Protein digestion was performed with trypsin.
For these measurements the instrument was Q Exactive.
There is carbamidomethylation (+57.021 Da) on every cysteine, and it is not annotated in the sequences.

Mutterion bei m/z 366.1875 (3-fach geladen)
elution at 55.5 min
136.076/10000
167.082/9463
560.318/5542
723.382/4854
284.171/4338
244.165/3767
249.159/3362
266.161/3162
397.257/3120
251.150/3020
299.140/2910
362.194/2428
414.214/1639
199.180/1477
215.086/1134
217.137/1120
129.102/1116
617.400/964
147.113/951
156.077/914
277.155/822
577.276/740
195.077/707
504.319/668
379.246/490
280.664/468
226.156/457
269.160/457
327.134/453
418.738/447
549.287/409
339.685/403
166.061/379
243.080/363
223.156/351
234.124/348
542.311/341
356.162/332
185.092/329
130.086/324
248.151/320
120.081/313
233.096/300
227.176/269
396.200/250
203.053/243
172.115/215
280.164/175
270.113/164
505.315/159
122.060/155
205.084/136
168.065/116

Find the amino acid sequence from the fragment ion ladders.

Precursor m/z 366.1875 at 3+ works out to 1095.541 Da neutral mass.

Series: y; read from: C-terminus; start: water plus a proton (19.018):
y1 147.113: +128.095 = K
y2 284.171: +137.058 = H
y3 397.257: +113.086 = L/I
y4 560.318: +163.061 = Y
y5 723.382: +163.064 = Y
Step from the final y ion to the whole peptide (MH+): 373.17 = a gap, left open

Combined: [gap 373.17]YYLHK. These steps give only the mass of each gap. I and L are not distinguished.

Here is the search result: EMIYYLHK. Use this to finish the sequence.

EMI accounts for the 373.17 gap (calc. 373.167).
The peptide's calculated mass is 1095.542 Da.

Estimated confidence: almost certain
Assigned peaks: 129.102 is y1-H2O; 130.086 is y1-NH3; 136.076 is imm Y; 147.113 is y1; 223.156 is int LH-CO; 233.096 is a2; 243.080 is b2-H2O; 249.159 is int IY-CO; 251.150 is int LH; 266.161 is y2-H2O; 277.155 is int IY; 280.664 is y4(2+); 284.171 is y2; 299.140 is int YY-CO; 327.134 is int YY; 356.162 is b3-H2O; 362.194 is y5(2+); 379.246 is y3-H2O; 397.257 is y3; 414.214 is int YLH; 418.738 is y6(2+); 542.311 is y4-H2O; 560.318 is y4; 577.276 is int YYLH; 723.382 is y5